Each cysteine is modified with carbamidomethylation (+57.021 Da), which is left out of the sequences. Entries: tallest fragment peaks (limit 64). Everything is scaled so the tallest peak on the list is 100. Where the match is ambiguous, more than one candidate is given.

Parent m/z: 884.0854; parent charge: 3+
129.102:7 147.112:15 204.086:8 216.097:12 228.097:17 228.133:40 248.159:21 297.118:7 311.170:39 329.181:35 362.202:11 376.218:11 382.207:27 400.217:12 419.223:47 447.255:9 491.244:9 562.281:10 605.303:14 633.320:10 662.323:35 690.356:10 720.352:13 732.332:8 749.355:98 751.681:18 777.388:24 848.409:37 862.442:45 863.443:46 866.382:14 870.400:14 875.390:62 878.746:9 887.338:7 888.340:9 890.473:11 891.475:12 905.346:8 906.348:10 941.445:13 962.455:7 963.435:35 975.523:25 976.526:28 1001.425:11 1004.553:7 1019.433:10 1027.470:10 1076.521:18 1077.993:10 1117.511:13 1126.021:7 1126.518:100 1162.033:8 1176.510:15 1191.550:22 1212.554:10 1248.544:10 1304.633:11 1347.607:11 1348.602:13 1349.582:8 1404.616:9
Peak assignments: y1 147.11; y2 248.16; y3 376.22; y4 491.24; y5 562.28; y6 633.32; y7 720.35; y9 848.41; y10 962.46; y23(2+) 1126.02; b2 228.13; b3 329.18; b4 400.22; b13 1248.54; b14 1347.61; y1-H2O 129.10; y23-NH3(2+) 1117.51; b3-H2O 311.17; b4-H2O 382.21; int. GAS 216.10; b14 M+1 1348.60
Peptide call: INTAPTGDGVNDAVIDLNGASAADQTK, carrying a sodium ion in place of a proton (+21.982 Da) at an undetermined site [very likely]
Protein match: Uncharacterized protein (NVIE_016740, A0A060HS03) | Species: Nitrososphaera viennensis | Measured neutral mass: 2649.234 Da

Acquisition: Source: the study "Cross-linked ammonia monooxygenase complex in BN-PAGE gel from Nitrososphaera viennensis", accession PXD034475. Species: Nitrososphaera viennensis EN76. Conditions of this sample: strain: EN76; material: membrane protein complex (ammonia monooxygenase band); treatment: DSSO cross-linking; medium: freshwater medium with ammonium chloride and pyruvate, continuous culture; extract: DDM membrane extract, BN-PAGE band 7. The proteins underwent trypsin digestion. Mass spectrometer: Q Exactive HF. Fragmentation method: HCD.